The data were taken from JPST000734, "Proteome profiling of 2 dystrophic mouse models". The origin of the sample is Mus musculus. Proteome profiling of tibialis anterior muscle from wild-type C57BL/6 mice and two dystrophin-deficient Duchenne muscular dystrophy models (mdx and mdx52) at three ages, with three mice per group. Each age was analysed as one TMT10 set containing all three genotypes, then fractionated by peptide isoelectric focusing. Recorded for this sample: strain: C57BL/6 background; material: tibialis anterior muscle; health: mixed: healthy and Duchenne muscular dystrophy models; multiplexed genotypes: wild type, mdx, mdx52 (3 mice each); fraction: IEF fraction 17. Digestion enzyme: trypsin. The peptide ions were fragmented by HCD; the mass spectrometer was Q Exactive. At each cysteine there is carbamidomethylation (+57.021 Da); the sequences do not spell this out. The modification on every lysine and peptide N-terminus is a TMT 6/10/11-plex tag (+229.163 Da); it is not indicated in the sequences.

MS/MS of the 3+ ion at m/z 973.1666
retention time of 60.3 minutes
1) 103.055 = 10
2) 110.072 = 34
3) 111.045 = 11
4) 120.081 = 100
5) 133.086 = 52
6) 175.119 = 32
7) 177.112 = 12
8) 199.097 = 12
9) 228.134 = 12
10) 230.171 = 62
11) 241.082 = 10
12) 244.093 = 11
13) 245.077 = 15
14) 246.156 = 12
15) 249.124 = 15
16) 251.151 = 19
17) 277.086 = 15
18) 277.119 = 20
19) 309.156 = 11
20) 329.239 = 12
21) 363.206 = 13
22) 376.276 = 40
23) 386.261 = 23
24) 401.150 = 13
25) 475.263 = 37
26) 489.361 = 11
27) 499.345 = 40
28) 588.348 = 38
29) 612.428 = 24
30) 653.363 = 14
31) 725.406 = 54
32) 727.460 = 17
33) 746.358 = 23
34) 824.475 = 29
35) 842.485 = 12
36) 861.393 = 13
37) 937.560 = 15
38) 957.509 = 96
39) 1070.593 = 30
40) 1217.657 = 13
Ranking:
1. VGIIDDDIFEEDENFLVHLSNVR (confidence 99%)
Modified residues: only the fixed ones
Chemical formula: C127[13C]4H202N31[15N]O43
Calculated mass: 2916.4708 Da
Backbone bonds with an ion: 15 of 22
Observed mass: 2916.478 Da
Annotation: immonium H at 110.072 | immonium F at 120.081 | y1 at 175.119 | intact tag at 230.171 | int EN at 244.093 | int ED at 245.077 | int FE-CO at 249.124 | int HL at 251.151 | int FE at 277.119 | b1 at 329.239 | y6 2+ at 363.206 | b2 at 386.261 | y4 at 475.263 | b3 at 499.345 | y5 at 588.348 | b4 at 612.428 | y6 at 725.406 | b5 at 727.460 | y7 at 824.475 | b6 at 842.485 | y8 at 937.560 | b7 at 957.509 | b8 at 1070.593 | b9 at 1217.657